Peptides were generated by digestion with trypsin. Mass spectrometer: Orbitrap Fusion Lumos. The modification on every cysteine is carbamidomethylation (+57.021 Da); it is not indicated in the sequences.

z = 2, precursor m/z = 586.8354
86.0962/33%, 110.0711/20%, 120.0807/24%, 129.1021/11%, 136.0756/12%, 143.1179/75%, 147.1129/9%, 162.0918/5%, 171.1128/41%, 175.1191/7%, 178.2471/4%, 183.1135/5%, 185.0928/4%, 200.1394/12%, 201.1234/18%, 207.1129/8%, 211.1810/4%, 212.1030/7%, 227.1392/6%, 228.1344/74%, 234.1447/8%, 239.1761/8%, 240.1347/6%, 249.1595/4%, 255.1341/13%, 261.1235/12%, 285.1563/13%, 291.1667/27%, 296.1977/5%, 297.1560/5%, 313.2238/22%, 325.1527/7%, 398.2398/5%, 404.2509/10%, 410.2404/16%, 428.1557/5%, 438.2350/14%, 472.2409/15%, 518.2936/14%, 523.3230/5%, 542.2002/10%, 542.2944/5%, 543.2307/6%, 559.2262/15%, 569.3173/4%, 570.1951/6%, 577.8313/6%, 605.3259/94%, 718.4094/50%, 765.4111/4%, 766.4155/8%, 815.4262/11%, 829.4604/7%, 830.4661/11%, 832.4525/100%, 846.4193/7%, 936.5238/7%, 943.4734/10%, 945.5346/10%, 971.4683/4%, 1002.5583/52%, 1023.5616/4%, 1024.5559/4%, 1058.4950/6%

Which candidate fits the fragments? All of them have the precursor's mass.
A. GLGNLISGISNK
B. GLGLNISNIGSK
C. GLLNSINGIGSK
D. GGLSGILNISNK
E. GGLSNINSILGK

Option B. Matched fragment ions of the b and y series: 8 for A, 12 for B, 7 for C, 3 for D and 4 for E.

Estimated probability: 0.99
Fragment assignments: y1 +K = 147.1129; y2 +S = 234.1447; y3 +G = 291.1667; y4 +I = 404.2509; y5 +N = 518.2936; y6 +S = 605.3259; y7 +I = 718.4094; y8 +N = 832.4525; y9 +L = 945.5346; y10 +G = 1002.5583; b2 +GL = 171.1128; b3 +G = 228.1344; y1-H2O = 129.1021; y8-NH3 = 815.4262; b5-NH3 = 438.2350; a2 = 143.1179; a3 = 200.1394; parent-H2O²⁺ = 577.8313; int(IS-H2O) = 183.1135; int(IS) = 201.1234; int(GLN) = 285.1563; int(LGLN) = 398.2398; imm L/I = 86.0962